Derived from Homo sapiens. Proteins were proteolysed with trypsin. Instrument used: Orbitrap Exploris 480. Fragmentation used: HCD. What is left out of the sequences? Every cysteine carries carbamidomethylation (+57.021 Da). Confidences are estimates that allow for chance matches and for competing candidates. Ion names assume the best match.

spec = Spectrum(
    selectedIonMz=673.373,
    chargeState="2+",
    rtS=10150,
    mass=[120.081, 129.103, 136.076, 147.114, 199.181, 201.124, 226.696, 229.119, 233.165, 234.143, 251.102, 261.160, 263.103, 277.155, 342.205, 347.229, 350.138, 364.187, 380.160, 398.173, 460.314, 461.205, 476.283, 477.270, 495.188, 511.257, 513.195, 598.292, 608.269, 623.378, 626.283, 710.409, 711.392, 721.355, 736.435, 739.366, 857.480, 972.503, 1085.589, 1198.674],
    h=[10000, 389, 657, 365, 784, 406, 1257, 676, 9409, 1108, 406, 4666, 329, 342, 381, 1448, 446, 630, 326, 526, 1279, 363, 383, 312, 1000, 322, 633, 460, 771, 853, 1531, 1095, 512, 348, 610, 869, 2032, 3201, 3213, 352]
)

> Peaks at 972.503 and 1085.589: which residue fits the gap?
Here the gap is 113.086, a match for leucine or isoleucine (L/I) with its residue mass of 113.084.

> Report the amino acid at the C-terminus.
Lysine (K)

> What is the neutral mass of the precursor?
The expression (m/z − 1.00728) × 2 evaluates to 1344.731 Da.

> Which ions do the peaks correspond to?
y1 = 147.114 | y2 = 234.143 | y3 = 347.229 | y4 = 460.314 | y5 = 623.378 | y6 = 710.409 | y7 = 857.480 | y8 = 972.503 | y9 = 1085.589 | y10 = 1198.674 | b2 = 261.160 | y1-H2O = 129.103 | a2 = 233.165 | int LS = 201.124 | int ID = 229.119 | int SY = 251.102 | int DF = 263.103 | int YL = 277.155 | int LID = 342.205 | int DFS = 350.138 | int SYL = 364.187 | int FSY-H2O = 380.160 | int FSY = 398.173 | int SYLL = 477.270 | int FSYL = 511.257 | imm(F) = 120.081 | imm(Y) = 136.076

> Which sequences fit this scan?
FLIDFSYLLSK (near certain)

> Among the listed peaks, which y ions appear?
y1, y2, y3, y4, y5, y6, y7, y8, y9 and y10.